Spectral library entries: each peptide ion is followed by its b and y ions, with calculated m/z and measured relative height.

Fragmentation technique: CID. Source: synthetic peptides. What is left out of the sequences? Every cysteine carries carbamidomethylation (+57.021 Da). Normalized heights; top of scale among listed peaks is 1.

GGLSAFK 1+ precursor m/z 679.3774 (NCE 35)
228.134:0.03 b3
294.181:1.00 y2
315.166:0.07 b4
365.218:0.46 y3
386.203:0.50 b5
452.250:0.62 y4
533.272:0.76 b6
565.334:0.20 y5
622.356:0.10 y6

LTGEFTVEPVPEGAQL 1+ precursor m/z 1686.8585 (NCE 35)
517.262:0.01 y5
548.271:0.01 b5
614.314:0.87 y6
649.319:0.01 b6
713.383:0.03 y7
748.388:0.05 b7
810.436:1.00 y8
877.430:0.08 b8
939.478:0.90 y9
974.483:0.05 b9
1038.547:0.09 y10
1073.551:0.90 b10
1139.594:0.12 y11
1170.604:0.01 b11
1286.663:0.13 y12
1299.647:0.21 b12
1356.668:0.07 b13
1415.705:0.03 y13
1427.705:0.33 b14
1472.727:0.20 y14
1555.764:0.43 b15
1573.774:0.01 y15

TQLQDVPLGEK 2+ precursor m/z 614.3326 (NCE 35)
230.114:0.41 b2
272.160:0.01 y5^2+
276.155:0.01 y2
333.177:0.05 y3
343.198:0.18 b3
443.237:0.01 y8^2+
446.261:0.01 y4
471.256:0.11 b4
499.779:0.08 y9^2+
543.314:0.63 y5
563.809:0.03 y10^2+
586.283:0.12 b5
642.382:0.19 y6
685.352:0.23 b6
757.409:0.38 y7
782.404:0.01 b7
885.468:0.51 y8
895.488:0.04 b8
952.510:0.01 b9
998.552:1.00 y9
1081.552:0.05 b10

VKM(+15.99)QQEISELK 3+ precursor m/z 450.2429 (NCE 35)
147.113:0.05 y1
188.107:0.01 b3^2+
195.123:0.03 y3^2+
228.171:0.09 b2
238.639:0.03 y4^2+
252.136:0.05 b4^2+
260.197:0.72 y2
295.181:0.09 y5^2+
316.165:0.18 b5^2+
359.703:0.01 y6^2+
375.206:0.03 b3
380.687:0.43 b6^2+
389.239:0.06 y3
423.732:0.28 y7^2+
437.229:0.25 b7^2+
476.271:1.00 y4
480.745:0.06 b8^2+
503.265:0.11 b4
545.266:0.16 b9^2+
561.279:0.37 y9^2+
589.356:0.91 y5
601.808:0.03 b10^2+
625.326:0.78 y10^2+
631.323:0.06 b5
718.398:0.35 y6
760.366:0.16 b6
846.457:0.02 y7
873.450:0.04 b7
960.482:0.01 b8
974.515:0.01 y8
1089.525:0.01 b9
1121.551:0.01 y9

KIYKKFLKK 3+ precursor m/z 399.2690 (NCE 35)
147.113:0.12 y1
203.128:0.01 b3^2+
242.186:0.04 b2
267.176:0.03 b4^2+
268.184:0.05 y4^2+
275.208:0.02 y2
331.223:0.17 b5^2+
332.231:0.14 y5^2+
396.279:0.01 y6^2+
405.250:0.03 b3
461.300:0.06 b7^2+
477.810:0.36 y7^2+
525.347:1.00 b8^2+
533.345:0.15 b4
534.352:0.94 y8^2+
535.360:0.27 y4
661.440:0.01 b5
663.455:0.04 y5
791.550:0.01 y6
808.508:0.03 b6
921.592:0.04 b7
954.614:0.01 y7

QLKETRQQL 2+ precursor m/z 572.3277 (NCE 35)
242.150:0.15 b2
260.160:0.12 y2
323.188:0.02 y5^2+
370.245:0.16 b3
378.722:0.02 b6^2+
388.219:0.07 y3
442.751:0.18 b7^2+
451.756:1.00 y7^2+
499.287:0.26 b4
506.780:0.54 b8^2+
508.298:0.28 y8^2+
544.320:0.23 y4
600.335:0.01 b5
645.368:0.98 y5
756.436:0.12 b6
774.410:0.97 y6
884.495:0.06 b7
902.505:0.76 y7
1015.589:0.01 y8

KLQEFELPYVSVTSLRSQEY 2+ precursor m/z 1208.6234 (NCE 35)
370.245:0.02 b3
439.182:0.01 y3
499.287:0.02 b4
526.214:0.01 y4
585.293:0.01 y10^2+
624.337:0.01 b10^2+
646.356:0.02 b5
682.315:0.07 y5
716.359:0.01 y12^2+
717.387:0.01 b12^2+
775.398:0.08 b6
795.400:0.10 y6
811.427:0.01 b14^2+
821.428:0.02 y14^2+
882.432:0.09 y7
888.483:0.29 b7
946.020:0.06 b16^2+
959.483:0.01 y16^2+
983.479:0.15 y8
985.535:0.04 b8
989.536:0.03 b17^2+
1053.565:0.08 b18^2+
1082.548:0.09 y9
1088.034:0.02 y18^2+
1118.086:0.30 b19^2+
1144.576:0.04 y19^2+
1148.599:0.06 b9
1169.580:0.34 y10
1247.667:0.13 b10
1268.648:0.10 y11
1334.699:0.02 b11
1431.711:0.05 y12
1433.767:0.03 b12
1528.764:1.00 y13
1534.815:0.03 b13
1621.847:0.02 b14
1641.848:0.20 y14
1734.931:0.02 b15
1770.891:0.08 y15
1891.032:0.01 b16
1917.959:0.06 y16
1978.064:0.01 b17

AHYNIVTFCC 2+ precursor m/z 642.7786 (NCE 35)
209.103:0.02 b2
300.150:0.02 b5^2+
339.079:0.44 y2
372.167:0.02 b3
473.743:0.01 b8^2+
486.148:0.38 y3
486.210:0.38 b4
587.195:0.87 y4
599.294:0.37 b5
607.260:0.05 y9^2+
686.264:0.31 y5
698.362:1.00 b6
799.348:0.31 y6
799.410:0.31 b7
913.391:0.02 y7
946.478:0.41 b8
1106.509:0.21 b9

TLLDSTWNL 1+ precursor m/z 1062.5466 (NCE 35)
328.223:0.01 b3
432.224:0.07 y3
443.250:0.12 b4
530.282:0.08 b5
533.272:0.12 y4
620.304:0.12 y5
631.330:0.28 b6
735.331:0.15 y6
817.409:0.81 b7
848.415:0.52 y7
931.452:1.00 b8
961.499:0.01 y8

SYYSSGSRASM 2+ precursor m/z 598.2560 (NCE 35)
237.090:0.19 y2
251.103:0.25 b2
276.134:0.04 y5^2+
308.127:0.05 y3
348.161:0.01 y7^2+
414.166:0.29 b3
444.696:0.06 b8^2+
464.229:0.18 y4
473.208:0.36 y9^2+
480.215:0.12 b9^2+
501.198:0.25 b4
523.731:0.50 b10^2+
551.261:0.21 y5
608.282:0.48 y6
645.251:0.06 b6
695.314:0.37 y7
732.284:1.00 b7
782.346:0.65 y8
888.385:0.24 b8
945.409:0.47 y9
959.422:0.39 b9
1046.454:0.29 b10
1108.473:0.01 y10

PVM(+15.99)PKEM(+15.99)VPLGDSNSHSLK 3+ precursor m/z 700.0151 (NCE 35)
197.128:0.01 b2
242.648:0.03 y4^2+
260.197:0.04 y2
285.159:0.01 b5^2+
286.164:0.14 y5^2+
343.185:0.05 y6^2+
344.164:0.05 b3
347.229:0.06 y3
386.701:0.14 y7^2+
423.198:0.03 b7^2+
441.217:0.03 b4
444.215:0.10 y8^2+
472.725:0.16 y9^2+
472.733:0.16 b8^2+
484.288:0.10 y4
521.259:0.15 b9^2+
529.267:0.06 y10^2+
569.312:0.21 b5
571.320:0.18 y5
577.794:0.42 y11^2+
577.801:0.42 b10^2+
606.312:0.09 b11^2+
627.328:0.22 y12^2+
685.363:0.45 y6
698.354:0.01 b6
707.341:0.07 b13^2+
764.363:0.10 b14^2+
765.367:0.30 y14^2+
772.395:0.42 y7
829.414:0.13 y15^2+
845.390:0.11 b7
876.408:0.24 b16^2+
877.941:0.29 y16^2+
887.422:0.86 y8
919.924:0.27 b17^2+
944.443:1.00 y9
944.458:1.00 b8
951.458:0.10 y17^2+
976.466:0.28 b18^2+
1041.511:0.04 b9
1057.527:0.11 y10
1154.580:0.16 y11
1154.595:0.16 b10
1211.616:0.02 b11
1253.648:0.12 y12
1326.643:0.03 b12
1657.821:0.01 y15

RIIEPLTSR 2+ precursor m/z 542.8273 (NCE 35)
175.119:0.10 y1
256.663:0.01 b4^2+
262.151:0.03 y2
270.192:0.03 b2
287.171:0.01 y5^2+
305.190:0.01 b5^2+
351.693:0.01 y6^2+
361.732:0.01 b6^2+
363.199:0.03 y3
383.277:0.08 b3
408.235:0.01 y7^2+
412.255:0.03 b7^2+
455.771:0.01 b8^2+
464.777:0.01 y8^2+
476.283:0.01 y4
512.319:0.88 b4
573.336:1.00 y5
609.372:0.04 b5
702.378:0.10 y6
722.456:0.28 b6
815.462:0.26 y7
823.504:0.14 b7
910.536:0.14 b8
928.546:0.35 y8

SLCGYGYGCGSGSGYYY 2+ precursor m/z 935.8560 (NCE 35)
345.145:0.31 y2
361.154:0.04 b3
418.175:0.03 b4
508.208:0.04 y3
565.229:0.15 y4
581.239:0.35 b5
638.260:0.10 b6
652.261:0.03 y5
709.283:0.39 y6
796.315:0.12 y7
801.324:0.57 b7
853.336:0.25 y8
858.345:0.08 b8
1013.367:0.12 y9
1018.376:0.30 b9
1070.388:0.90 y10
1075.397:0.11 b10
1162.429:0.21 b11
1219.451:0.05 b12
1233.452:0.17 y11
1290.473:1.00 y12
1306.483:0.18 b13
1363.504:0.10 b14
1453.536:0.05 y13
1510.558:0.16 y14
1526.568:0.87 b15
1670.589:0.01 y15
1689.631:0.08 b16